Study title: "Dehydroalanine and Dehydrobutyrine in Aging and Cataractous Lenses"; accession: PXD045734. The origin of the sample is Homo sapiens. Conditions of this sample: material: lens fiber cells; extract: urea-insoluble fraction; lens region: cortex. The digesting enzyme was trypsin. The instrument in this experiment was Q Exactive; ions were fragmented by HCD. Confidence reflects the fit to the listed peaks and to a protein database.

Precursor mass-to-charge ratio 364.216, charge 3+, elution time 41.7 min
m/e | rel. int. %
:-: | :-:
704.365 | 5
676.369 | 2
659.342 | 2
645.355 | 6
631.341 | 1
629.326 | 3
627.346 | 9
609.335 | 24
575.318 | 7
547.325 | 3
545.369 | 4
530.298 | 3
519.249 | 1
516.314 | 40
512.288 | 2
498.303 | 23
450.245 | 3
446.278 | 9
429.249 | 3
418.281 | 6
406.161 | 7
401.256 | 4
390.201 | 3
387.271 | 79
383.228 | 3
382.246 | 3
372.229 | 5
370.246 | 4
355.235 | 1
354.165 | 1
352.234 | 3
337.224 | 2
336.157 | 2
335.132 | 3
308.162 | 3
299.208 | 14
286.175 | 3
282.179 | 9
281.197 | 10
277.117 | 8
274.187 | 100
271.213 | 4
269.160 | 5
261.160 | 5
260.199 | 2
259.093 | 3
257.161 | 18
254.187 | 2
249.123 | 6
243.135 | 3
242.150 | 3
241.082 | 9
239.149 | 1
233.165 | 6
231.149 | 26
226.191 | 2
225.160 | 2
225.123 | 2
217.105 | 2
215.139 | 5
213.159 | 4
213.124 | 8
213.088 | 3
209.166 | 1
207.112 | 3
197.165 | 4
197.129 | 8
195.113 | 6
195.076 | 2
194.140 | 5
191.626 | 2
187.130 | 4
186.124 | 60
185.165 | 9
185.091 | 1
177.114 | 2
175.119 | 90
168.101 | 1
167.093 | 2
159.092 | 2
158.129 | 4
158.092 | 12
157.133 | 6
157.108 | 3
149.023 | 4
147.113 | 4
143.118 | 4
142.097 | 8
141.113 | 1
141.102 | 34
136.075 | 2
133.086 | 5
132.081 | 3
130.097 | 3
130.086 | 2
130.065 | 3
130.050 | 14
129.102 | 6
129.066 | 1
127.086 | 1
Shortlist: {"[Carbamidomethyl]-KLFEELVR": "80%", "K[Carbamidomethyl]LFEELVR": "10%"}
Source protein: Isoform M1 of Pyruvate kinase PKM (PKM, P14618-2); Observed mass: 1089.626 Da
Fragment matches, taking the likeliest candidate:
175.119  y1
274.187  y2
387.271  y3
194.140  y3^2
516.314  y4
645.355  y5
186.124  b1
299.208  b2
446.278  b3
575.318  b4
704.365  b5
157.108  y1-18
158.092  y1-17
257.161  y2-17
370.246  y3-17
498.303  y4-18
627.346  y5-18
281.197  b2-18
282.179  b2-17
141.102  b2-18^2
429.249  b3-17
450.245  b7-17^2
158.129  a1
271.213  a2
418.281  a3
547.325  a4
676.369  a5
185.165  internal LV-28
213.159  internal LV
215.139  internal EL-28
225.123  internal EL-18
233.165  internal LF-28
241.082  internal EE-18
243.135  internal EL
249.123  internal FE-28
259.093  internal EE
261.160  internal LF
277.117  internal FE
390.201  internal LFE
406.161  internal FEE